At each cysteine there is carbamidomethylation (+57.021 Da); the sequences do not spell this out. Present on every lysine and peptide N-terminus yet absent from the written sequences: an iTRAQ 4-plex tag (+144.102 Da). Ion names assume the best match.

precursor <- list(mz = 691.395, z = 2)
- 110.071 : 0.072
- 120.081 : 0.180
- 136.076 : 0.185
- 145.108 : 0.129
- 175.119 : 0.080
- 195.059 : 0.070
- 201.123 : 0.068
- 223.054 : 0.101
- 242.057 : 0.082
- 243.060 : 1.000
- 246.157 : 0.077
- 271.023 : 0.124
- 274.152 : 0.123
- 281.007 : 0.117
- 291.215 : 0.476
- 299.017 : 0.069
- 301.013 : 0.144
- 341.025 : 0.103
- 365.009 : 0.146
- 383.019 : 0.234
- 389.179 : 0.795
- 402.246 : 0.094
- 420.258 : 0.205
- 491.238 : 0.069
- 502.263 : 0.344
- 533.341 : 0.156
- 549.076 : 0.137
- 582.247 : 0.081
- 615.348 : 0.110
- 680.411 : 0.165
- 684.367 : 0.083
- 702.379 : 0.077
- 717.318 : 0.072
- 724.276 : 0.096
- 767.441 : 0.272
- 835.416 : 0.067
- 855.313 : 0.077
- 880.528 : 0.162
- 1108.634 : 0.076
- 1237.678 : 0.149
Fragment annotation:
120.081,imm(F)
145.108,intact tag
201.123,internal-LS
246.157,a1
274.152,b1
291.215,y1
389.179,b2
402.246,y2-H2O
420.258,y2
502.263,b3
533.341,y3
615.348,b4
680.411,y4
684.367,b5-H2O
702.379,b5
767.441,y5
880.528,y6
1108.634,y8
Best match: EDILSFLEK
Conf.: 99%
Calculated monoisotopic mass: 1380.7744 Da
Cleavages seen: 8 of 8
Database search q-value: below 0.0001
From protein: Lipoamide acyltransferase component of branched-chain alpha-keto acid dehydrogenase complex, mitochondrial (Dbt, P53395)
Protein positions: 203-211
Protein's organism: Mus musculus
Precursor neutral mass: 1380.775 Da
Order taken from the database: none

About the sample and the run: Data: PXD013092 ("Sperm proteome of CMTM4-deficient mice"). Biological source: Mus musculus. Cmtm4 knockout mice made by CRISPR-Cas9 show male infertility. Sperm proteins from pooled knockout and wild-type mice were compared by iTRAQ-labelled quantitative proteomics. Sample details: material: sperm; itraq mix: Cmtm4 knockout and wild type. Cleavage enzyme: trypsin. Measured on Q Exactive.